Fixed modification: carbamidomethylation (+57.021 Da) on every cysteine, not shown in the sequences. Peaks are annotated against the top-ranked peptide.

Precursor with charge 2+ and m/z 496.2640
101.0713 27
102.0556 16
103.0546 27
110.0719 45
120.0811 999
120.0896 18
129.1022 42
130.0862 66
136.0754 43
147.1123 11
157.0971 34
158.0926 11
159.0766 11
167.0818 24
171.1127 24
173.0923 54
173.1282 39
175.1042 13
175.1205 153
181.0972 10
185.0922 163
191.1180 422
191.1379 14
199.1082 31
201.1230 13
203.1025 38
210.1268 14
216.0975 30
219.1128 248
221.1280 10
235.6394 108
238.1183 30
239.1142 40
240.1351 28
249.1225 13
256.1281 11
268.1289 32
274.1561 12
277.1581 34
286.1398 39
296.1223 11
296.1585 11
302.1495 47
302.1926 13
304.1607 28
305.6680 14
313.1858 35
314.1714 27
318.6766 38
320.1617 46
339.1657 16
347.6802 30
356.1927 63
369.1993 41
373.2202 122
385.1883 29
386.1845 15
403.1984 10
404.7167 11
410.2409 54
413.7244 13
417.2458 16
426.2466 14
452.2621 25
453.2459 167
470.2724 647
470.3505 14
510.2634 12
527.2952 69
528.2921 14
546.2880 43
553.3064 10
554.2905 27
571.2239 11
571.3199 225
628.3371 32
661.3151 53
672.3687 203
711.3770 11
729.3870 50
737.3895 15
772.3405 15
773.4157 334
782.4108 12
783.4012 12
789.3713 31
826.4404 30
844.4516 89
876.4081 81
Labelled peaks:
ion	m/z
y1 +R	175.1205
y3 +PT	373.2202
y4 +P	470.2724
y4++	235.6394
y5 +T	571.3199
y6 +T	672.3687
y7 +T	773.4157
y8 +A	844.4516
b2 +FA	219.1128
b3 +T	320.1617
y1-NH3	158.0926
y3-NH3	356.1927
y4-H2O	452.2621
y4-NH3	453.2459
y5-H2O	553.3064
y5-NH3	554.2905
y5-H2O++	277.1581
y8-H2O	826.4404
y8-H2O++	413.7244
b3-H2O	302.1495
b4-H2O	403.1984
a2	191.1180
int. TP-CO	171.1127
int. AT	173.0923
int. TP-H2O	181.0972
int. TT-H2O	185.0922
int. TP	199.1082
int. TT	203.1025
int. TPP	296.1585
F immonium	120.0811
Best match: FATTTPPTR (high, 99%)
Precursor error: +0.0 ppm; Cleavages seen: 7 of 8; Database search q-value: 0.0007; Taxon: Phaeodactylum tricornutum; Precursor neutral mass: 990.513 Da; Order taken from the database: P7-T8

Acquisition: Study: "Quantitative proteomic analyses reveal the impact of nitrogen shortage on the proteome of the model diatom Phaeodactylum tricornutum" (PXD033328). The sample was prepared from Phaeodactylum tricornutum. Recorded for this sample: strain: Pt1 CCMP2561; material: cells; time: 7 days. Digestion: trypsin. Mass spectrometer Q Exactive HF, fragmentation HCD.